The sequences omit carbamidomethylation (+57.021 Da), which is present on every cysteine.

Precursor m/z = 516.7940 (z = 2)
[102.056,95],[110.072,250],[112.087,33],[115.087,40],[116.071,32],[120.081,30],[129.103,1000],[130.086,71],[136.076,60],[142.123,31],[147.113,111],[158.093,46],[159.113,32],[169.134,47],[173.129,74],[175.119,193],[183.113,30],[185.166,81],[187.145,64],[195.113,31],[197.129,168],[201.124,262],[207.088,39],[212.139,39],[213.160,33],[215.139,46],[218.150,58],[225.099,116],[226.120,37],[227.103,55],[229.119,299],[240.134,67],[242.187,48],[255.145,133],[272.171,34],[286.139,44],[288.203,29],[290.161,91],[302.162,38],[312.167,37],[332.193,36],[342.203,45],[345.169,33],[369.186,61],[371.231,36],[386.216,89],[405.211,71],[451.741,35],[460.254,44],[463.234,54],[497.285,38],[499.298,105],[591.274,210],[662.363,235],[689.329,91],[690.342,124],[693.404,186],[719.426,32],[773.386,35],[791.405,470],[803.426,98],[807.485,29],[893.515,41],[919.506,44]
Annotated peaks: 102.056 -> imm. E, 112.087 -> imm. R-NH3, 136.076 -> imm. Y, 158.093 -> y1-NH3, 175.119 -> y1, 242.187 -> b2, 255.145 -> y2-NH3, 272.171 -> y2, 312.167 -> y3-NH3, 369.186 -> y4-NH3, 371.231 -> b3, 386.216 -> y4, 451.741 -> y8-NH3^2+, 460.254 -> y8^2+, 499.298 -> y5, 662.363 -> y6, 773.386 -> y7-H2O, 791.405 -> y7, 919.506 -> y8
Assignment: IKEYLGGPR
Probability: 99%
Elemental formula: C47H77N13O13 | Calculated monoisotopic mass: 1031.5764 Da | Intensity explained: 29% | Bonds covered: 7 of 8 | Taxon: Neurospora crassa | Order taken from the database: none

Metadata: The sample originates from Neurospora crassa. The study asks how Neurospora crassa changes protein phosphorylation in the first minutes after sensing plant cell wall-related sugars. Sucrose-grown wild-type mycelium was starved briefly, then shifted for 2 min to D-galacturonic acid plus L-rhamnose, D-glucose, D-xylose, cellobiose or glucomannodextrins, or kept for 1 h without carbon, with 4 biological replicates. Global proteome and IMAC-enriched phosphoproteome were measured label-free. Sample conditions: strain: FGSC 2489; genotype: wild type; medium: Vogel's salts, pre-grown on 2% sucrose; treatment: D-galacturonic acid + L-rhamnose; dose: 1 mM each; time: 2 minute. Cleavage enzyme: trypsin. What were the spectra measured on? Q Exactive.